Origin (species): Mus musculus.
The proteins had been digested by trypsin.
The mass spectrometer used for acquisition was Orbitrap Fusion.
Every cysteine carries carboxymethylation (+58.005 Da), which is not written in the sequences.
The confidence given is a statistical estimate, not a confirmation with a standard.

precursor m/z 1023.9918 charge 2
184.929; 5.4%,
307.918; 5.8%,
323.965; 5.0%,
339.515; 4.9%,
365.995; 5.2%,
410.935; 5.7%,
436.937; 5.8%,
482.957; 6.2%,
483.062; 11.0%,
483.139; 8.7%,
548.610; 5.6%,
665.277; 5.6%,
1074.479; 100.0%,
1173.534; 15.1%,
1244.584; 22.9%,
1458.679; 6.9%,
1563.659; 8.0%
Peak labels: 1074.479 y10 | 1173.534 y11 +V | 1244.584 y12 +A | 1458.679 y14 +DV
Call: LSGISMDVAVPENTGQDSAR
Certainty: 60%
Observed mass: 2045.969 Da